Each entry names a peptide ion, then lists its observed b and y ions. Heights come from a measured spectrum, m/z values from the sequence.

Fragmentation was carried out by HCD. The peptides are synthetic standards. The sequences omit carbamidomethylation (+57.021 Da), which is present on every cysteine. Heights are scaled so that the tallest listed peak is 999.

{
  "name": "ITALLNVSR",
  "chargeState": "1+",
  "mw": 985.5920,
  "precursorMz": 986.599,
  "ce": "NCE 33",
  "mzs": [175.119, 215.139, 262.151, 286.176, 399.260, 512.344, 588.346, 626.387, 725.456],
  "intensities": [744, 102, 213, 415, 999, 376, 145, 386, 175],
  "label": ["y1+", "b2+", "y2+", "b3+", "b4+", "b5+", "y5+", "b6+", "b7+"]
}

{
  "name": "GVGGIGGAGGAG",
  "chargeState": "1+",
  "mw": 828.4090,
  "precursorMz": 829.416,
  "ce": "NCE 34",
  "mzs": [147.076, 157.097, 204.098, 214.119, 261.119, 271.140, 332.156, 384.224, 389.178, 441.246, 446.199, 498.267, 559.283, 569.304, 616.305, 626.326, 673.326, 683.347, 754.384, 772.395],
  "intensities": [209, 175, 233, 154, 567, 982, 284, 224, 397, 87, 999, 72, 176, 159, 84, 64, 181, 55, 76, 17],
  "label": ["y2+", "b2+", "y3+", "b3+", "y4+", "b4+", "y5+", "b5+", "y6+", "b6+", "y7+", "b7+", "y8+", "b8+", "y9+", "b9+", "y10+", "b10+", "b11+", "y11+"]
}

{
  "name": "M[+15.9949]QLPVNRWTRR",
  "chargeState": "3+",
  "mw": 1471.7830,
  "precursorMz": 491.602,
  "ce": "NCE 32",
  "mzs": [175.119, 276.101, 387.728, 389.185, 432.268, 444.749, 494.283, 542.810, 599.352, 618.347, 649.843, 663.381],
  "intensities": [289, 179, 10, 100, 15, 22, 36, 999, 440, 23, 10, 125],
  "label": ["y1+", "b2+", "y5++", "b3+", "y3+", "y6++", "y7++", "y8++", "y9++", "y4+", "b10++", "y10++"]
}

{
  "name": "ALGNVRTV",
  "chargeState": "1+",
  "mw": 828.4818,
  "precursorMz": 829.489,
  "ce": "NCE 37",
  "mzs": [185.128, 219.134, 242.150, 356.193, 375.235, 455.261, 474.303, 611.362, 712.410],
  "intensities": [827, 257, 373, 999, 164, 345, 188, 498, 179],
  "label": ["b2+", "y2+", "b3+", "b4+", "y3+", "b5+", "y4+", "b6+", "b7+"]
}